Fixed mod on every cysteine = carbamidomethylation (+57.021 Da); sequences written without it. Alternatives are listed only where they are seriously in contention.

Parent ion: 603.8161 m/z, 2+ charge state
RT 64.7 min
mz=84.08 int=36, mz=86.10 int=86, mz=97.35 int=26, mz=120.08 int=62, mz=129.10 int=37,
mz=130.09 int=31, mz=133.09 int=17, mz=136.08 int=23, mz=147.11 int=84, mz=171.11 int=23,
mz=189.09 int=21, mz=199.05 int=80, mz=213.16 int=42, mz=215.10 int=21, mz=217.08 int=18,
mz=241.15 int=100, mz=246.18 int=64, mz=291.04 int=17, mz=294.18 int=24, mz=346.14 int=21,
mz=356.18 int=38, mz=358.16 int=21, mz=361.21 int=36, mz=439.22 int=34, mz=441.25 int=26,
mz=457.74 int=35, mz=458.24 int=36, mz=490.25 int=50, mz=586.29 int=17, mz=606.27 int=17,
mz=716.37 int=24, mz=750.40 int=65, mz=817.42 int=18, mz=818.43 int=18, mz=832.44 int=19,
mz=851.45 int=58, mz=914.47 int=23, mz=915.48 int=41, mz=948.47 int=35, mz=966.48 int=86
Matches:
1. (fo)-LVDTFLEDVK - 90%
Elemental formula: C55H87N11O19 | Theoretical neutral mass: 1205.6180 Da | Precursor mass error: -0.3 ppm | Species: Bos taurus | Precursor neutral mass: 1205.618 Da | Residues the ladder does not order: L1-V2, F5-L6
Fragment ions:
  84.08 imm. K-NH3
  86.10 imm. L/I
  120.08 imm. F
  129.10 y1-H2O
  130.09 y1-NH3
  147.11 y1
  189.09 internal-DT-CO
  213.16 a2
  215.10 internal-VD
  217.08 internal-DT
  241.15 b2
  246.18 y2
  356.18 b3
  358.16 internal-LED
  361.21 y3
  439.22 b4-H2O
  490.25 y4
  586.29 b5-H2O
  750.40 y6
  851.45 y7
  948.47 y8-H2O
  966.48 y8

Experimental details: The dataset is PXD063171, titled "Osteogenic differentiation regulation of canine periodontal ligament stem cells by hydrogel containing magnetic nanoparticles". The biological source of the sample is Canis lupus lupus. Recorded for this sample: material: periodontal ligament stem cells. The digest was prepared with trypsin. The mass spectrometer was Q Exactive.